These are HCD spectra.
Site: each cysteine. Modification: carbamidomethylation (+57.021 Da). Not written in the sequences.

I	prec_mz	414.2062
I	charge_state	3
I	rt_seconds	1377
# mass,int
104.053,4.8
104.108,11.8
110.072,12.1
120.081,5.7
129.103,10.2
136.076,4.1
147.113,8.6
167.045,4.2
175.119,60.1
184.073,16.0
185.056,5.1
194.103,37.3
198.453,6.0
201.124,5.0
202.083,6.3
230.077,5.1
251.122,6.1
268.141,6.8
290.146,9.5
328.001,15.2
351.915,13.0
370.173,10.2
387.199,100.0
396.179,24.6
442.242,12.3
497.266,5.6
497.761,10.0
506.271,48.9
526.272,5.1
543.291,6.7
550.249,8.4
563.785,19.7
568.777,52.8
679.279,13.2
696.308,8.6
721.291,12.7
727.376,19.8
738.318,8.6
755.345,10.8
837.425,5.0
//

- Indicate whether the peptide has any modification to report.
  Yes. What should be reported: deamidation on N2.

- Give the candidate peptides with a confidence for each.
  NN[Deamidated]QRPSGVPDR (fairly confident)

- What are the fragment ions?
  175.119 [y1+], 290.146 [y2+], 387.199 [y3+], 194.103 [y3++], 543.291 [y5+], 727.376 [y7+], 442.242 [y8++], 506.271 [y9++], 563.785 [y10++], 230.077 [b2+], 755.345 [b7+], 370.173 [y3-NH3+], 497.266 [y9-H2O++], 497.761 [y9-NH3++], 738.318 [b7-NH3+], 202.083 [a2+]

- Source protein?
  Immunoglobulin lambda variable 1-44 (IGLV1-44, P01699), residues 71 to 81 (other genes whose proteins hold it: 1).

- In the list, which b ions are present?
  b2 and b7.

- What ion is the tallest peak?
  The annotation at m/z 387.199 is y3+, which stands for the last 3 residues (PDR), charge 1+.

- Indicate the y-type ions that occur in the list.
  y1, y2, y3, y5, y7, y8, y9 and y10.